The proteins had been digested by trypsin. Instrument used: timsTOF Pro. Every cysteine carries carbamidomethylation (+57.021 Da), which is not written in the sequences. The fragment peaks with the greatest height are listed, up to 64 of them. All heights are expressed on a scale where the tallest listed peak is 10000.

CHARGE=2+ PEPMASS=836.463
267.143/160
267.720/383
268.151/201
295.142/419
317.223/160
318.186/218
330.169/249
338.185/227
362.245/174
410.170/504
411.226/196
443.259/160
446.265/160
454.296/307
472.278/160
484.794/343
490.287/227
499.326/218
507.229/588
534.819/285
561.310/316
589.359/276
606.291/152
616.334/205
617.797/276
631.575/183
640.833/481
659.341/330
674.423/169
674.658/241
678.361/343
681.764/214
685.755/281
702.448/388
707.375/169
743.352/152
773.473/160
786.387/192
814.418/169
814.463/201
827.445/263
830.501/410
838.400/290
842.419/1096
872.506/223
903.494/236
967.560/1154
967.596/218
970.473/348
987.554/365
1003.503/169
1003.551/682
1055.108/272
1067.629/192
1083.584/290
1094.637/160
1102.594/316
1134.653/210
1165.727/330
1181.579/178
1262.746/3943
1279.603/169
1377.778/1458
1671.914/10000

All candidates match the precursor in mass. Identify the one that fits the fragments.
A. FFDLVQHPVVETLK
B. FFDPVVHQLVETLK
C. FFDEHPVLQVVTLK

Answer: B
b and y ions that find a matching peak: 7 for A, 14 for B and 4 for C.

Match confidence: 99%
Ions assigned: 490.287 = y4, 589.359 = y5, 702.448 = y6, 830.501 = y7, 967.560 = y8, 1262.746 = y11, 1377.778 = y12, 295.142 = b2, 410.170 = b3, 507.229 = b4, 606.291 = b5, 842.419 = b7, 970.473 = b8, 1083.584 = b9, 472.278 = y4-H2O, 827.445 = p-H2O^2, 1671.914 = p, 330.169 = internal VET, 411.226 = internal DPVV